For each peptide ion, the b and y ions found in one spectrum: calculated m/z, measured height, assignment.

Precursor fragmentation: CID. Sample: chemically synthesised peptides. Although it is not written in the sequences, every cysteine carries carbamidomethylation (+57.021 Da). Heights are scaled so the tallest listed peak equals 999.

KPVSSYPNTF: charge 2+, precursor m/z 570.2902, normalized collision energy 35
166.086	65	y1
226.155	43	b2
267.134	152	y2
325.223	87	b3
412.255	87	b4
437.227	22	b8^2
478.230	977	y4
487.751	717	b9^2
499.287	391	b5
641.293	87	y5
662.351	999	b6
728.325	43	y6
759.404	65	b7
815.357	87	y7
873.446	304	b8
914.425	22	y8
974.494	282	b9

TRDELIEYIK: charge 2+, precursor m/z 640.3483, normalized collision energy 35
258.156	60	b2
260.197	150	y2
308.158	10	b5^2
364.701	30	b6^2
373.183	90	b3
389.739	20	y6^2
423.260	370	y3
429.222	70	b7^2
454.260	50	y7^2
502.226	190	b4
510.753	180	b8^2
511.774	140	y8^2
552.303	220	y4
567.295	50	b9^2
589.824	30	y9^2
615.310	120	b5
665.387	70	y5
728.394	270	b6
778.471	120	y6
857.436	999	b7
907.513	180	y7
1020.500	889	b8
1022.540	330	y8
1133.584	669	b9

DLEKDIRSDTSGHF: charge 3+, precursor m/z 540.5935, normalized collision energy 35
166.086	10	y1
229.118	30	b2
303.145	10	y2
358.161	20	b3
360.167	10	y3
447.199	20	y4
453.707	30	y8^2
479.254	30	b8^2
486.256	210	b4
510.249	999	y9^2
548.246	30	y5
567.762	30	y10^2
601.283	509	b5
631.810	60	y11^2
659.318	70	b12^2
663.273	10	y6
696.331	140	y12^2
714.367	20	b6
727.847	150	b13^2
750.305	10	y7

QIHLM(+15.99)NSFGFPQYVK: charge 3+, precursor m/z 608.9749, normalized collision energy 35
246.181	20	y2
317.682	210	y5^2
377.189	20	b6^2
391.216	70	y6^2
409.245	40	y3
419.727	40	y7^2
420.705	310	b7^2
493.261	120	y8^2
494.239	649	b8^2
522.750	140	b9^2
536.777	20	y9^2
537.303	50	y4
593.798	40	y10^2
596.284	470	b10^2
634.356	979	y5
639.328	30	b5
644.811	10	b11^2
667.316	20	y11^2
708.840	20	b12^2
723.858	10	y12^2
753.371	40	b6
781.424	190	y6
790.372	80	b13^2
792.387	20	y13^2
838.446	999	y7
839.906	679	b14^2
840.403	460	b7
985.514	220	y8
987.472	90	b8
1044.493	80	b9
1072.546	20	y9
1191.562	40	b10

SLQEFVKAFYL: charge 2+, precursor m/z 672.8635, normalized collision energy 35
201.123	10	b2
295.165	559	y2
329.182	40	b3
442.234	60	y3
444.255	10	y7^2
458.225	70	b4
513.271	90	y4
525.785	60	b9^2
572.805	390	y9^2
605.293	160	b5
607.316	909	b10^2
629.348	30	y10^2
641.366	490	y5
704.361	400	b6
740.434	230	y6
832.456	60	b7
887.503	190	y7
903.493	150	b8
1016.545	170	y8
1050.562	999	b9
1144.604	40	y9
1213.625	130	b10

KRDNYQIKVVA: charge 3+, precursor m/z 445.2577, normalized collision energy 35
189.123	73	y2
339.172	97	b5^2
403.201	97	b6^2
410.750	97	y7^2
416.287	999	y4
459.743	97	b7^2
514.273	49	b4
523.791	414	b8^2
525.285	49	y9^2
529.371	292	y5
573.325	731	b9^2
603.336	73	y10^2
622.859	414	b10^2
657.429	73	y6
677.337	24	b5
918.479	49	b7

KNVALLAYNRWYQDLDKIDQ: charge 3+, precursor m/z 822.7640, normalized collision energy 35
243.145	10	b2
262.103	30	y2
342.214	30	b3
375.187	20	y3
413.251	30	b4
503.282	80	y4
526.335	70	b5
569.275	10	y9^2
572.335	30	b10^2
618.309	60	y5
639.419	90	b6
662.314	20	y10^2
665.375	40	b11^2
710.456	70	b7
731.393	150	y6
740.365	70	y11^2
746.907	40	b12^2
797.386	70	y12^2
810.936	110	b13^2
846.420	60	y7
868.449	240	b14^2
873.519	30	b8
878.918	230	y13^2
914.437	380	y14^2
924.991	140	b15^2
970.979	400	y15^2
974.479	100	y8
982.505	320	b16^2
987.562	20	b9
1027.521	320	y16^2
1046.552	160	b17^2
1063.039	480	y17^2
1103.094	260	b18^2
1112.573	330	y18^2
1137.542	40	y9
1143.663	20	b10
1160.608	390	b19^2
1169.595	999	y19^2
1323.622	20	y10
1492.806	20	b12

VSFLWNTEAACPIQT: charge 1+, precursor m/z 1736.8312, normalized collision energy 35
618.292	210	y5
633.340	10	b5
689.329	30	y6
747.382	20	b6
760.366	80	y7
848.430	10	b7
889.408	120	y8
977.473	110	b8
990.456	120	y9
1048.510	170	b9
1104.499	120	y10
1119.547	360	b10
1279.578	999	b11
1290.578	140	y11
1376.630	20	b12
1403.662	40	y12
1489.714	490	b13
1550.731	50	y13
1617.773	719	b14

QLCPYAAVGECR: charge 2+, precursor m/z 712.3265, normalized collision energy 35
242.150	86	b2
335.150	143	y2
402.181	257	b3
464.192	57	y3
511.740	228	y9^2
521.214	942	y4
591.755	342	y10^2
620.282	400	y5
648.297	29	y11^2
662.297	57	b5
691.319	571	y6
733.334	57	b6
762.356	257	y7
804.371	57	b7
903.439	171	b8
925.420	29	y8
1022.472	999	y9
1089.503	29	b10
1182.503	257	y10

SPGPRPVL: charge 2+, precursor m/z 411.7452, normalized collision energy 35
132.102	110	y1
185.092	290	b2
242.114	140	b3
291.192	60	y5^2
296.664	70	b6^2
319.703	380	y6^2
328.223	80	y3
346.198	549	b7^2
368.229	999	y7^2
484.324	30	y4
495.267	110	b5
581.377	380	y5
638.398	859	y6
691.389	250	b7
735.451	50	y7

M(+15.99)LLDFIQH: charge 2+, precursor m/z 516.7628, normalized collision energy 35
156.077	34	y1
261.127	542	b2
284.135	51	y2
374.211	491	b3
386.703	34	y6^2
397.219	152	y3
443.245	17	y7^2
489.238	203	b4
544.288	220	y4
636.306	68	b5
659.315	863	y5
749.390	51	b6
772.399	999	y6
877.449	51	b7
885.483	51	y7